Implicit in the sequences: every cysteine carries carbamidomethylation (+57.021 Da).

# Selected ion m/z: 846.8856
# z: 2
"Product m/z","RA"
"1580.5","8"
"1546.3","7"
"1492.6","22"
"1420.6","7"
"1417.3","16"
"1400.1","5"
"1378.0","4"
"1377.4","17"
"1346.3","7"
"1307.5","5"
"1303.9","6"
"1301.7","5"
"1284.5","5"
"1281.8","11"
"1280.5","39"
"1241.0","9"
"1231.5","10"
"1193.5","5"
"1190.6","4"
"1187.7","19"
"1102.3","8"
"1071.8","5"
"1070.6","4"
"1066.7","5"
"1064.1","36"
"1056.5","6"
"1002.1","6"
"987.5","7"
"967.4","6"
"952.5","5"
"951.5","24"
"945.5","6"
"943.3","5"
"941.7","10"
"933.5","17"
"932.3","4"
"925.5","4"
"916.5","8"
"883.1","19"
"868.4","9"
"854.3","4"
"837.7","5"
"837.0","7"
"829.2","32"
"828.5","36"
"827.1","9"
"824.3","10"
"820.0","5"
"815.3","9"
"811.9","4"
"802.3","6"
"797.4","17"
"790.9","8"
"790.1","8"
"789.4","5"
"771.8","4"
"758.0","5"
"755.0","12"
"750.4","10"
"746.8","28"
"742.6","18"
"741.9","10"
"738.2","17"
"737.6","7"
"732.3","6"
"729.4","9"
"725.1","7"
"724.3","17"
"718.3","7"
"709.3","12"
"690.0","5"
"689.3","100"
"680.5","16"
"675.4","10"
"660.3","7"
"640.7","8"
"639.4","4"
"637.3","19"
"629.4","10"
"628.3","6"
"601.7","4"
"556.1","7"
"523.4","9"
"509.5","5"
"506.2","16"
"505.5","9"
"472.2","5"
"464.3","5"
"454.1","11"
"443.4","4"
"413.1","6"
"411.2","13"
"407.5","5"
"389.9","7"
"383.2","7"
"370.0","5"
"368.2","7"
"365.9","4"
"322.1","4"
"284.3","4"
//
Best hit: ISDPSELNSLMDDEK
Confidence: 0.99
Alternative assignments: none in contention
Modifications: none
Elemental formula: C69H113N17O30S
Calculated monoisotopic mass: 1691.7560 Da
Mass error: +0.4 ppm
Share of listed intensity explained: 44%
Cleavages seen: 9 of 14
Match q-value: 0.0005
Protein: Glycine cleavage system H protein (P0637D03.44-1, B9FQE3)
Order taken from the database: I1-S2, N8-S9, D12-K15
Interpreted peaks: b4 413.1, a5 472.2, y4 506.2, b6 629.4, y5 637.3, y11++ 640.7, y12-H2O++ 680.5, y12++ 689.3, b7-H2O 724.3, y6-H2O 732.3, y13++ 746.8, y6 750.4, a8 828.5, b9-H2O 925.5, b9 943.3, y8 951.5, y8 M+1 952.5, b10 1056.5, y9 1064.1, b11 1187.7, y10 1193.5, y11 1280.5, b12-H2O 1284.5, y12 1377.4, y13 1492.6

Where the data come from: Taxon: Oryza sativa. Conditions of this sample: material: undifferentiated cultured cells; extract: tryptic digest; fraction: SCX fraction 1. The protease here was trypsin. Run on LTQ Orbitrap. Fragments were measured at unit resolution, so match them within 0.5 m/z.